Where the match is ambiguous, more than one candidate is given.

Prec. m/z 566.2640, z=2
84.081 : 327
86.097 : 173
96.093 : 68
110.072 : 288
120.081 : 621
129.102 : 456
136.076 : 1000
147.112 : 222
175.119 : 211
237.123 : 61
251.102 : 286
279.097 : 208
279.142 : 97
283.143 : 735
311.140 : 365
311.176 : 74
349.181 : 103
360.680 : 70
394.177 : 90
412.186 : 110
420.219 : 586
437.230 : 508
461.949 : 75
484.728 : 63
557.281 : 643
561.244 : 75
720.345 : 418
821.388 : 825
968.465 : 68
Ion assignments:
110.072 → imm H
120.081 → imm F
136.076 → imm Y
175.119 → y1
279.142 → y5 2+
283.143 → a2
311.140 → b2
349.181 → y3
360.680 → y6 2+
394.177 → b3-H2O
412.186 → b3
420.219 → y4
484.728 → y8 2+
557.281 → y5
720.345 → y6
821.388 → y7
968.465 → y8
Proposed sequence: YFTYHASSR (prob. 99%)
PTMs: none
Formula: C52H70N14O15
Calculated mass: 1130.5145 Da
Error: -0.9 ppm
Matched intensity: 71%
Backbone bonds with an ion: 7 of 8
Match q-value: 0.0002
Protein's organism: Homo sapiens
Observed mass: 1130.513 Da

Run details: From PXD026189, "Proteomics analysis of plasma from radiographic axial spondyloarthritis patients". Species sampled: Homo sapiens. Conditions of this sample: material: depleted plasma; treatment: adalimumab; clinical group: axial spondyloarthritis, non-responder. The protease used was trypsin. Instrument | Q Exactive HF.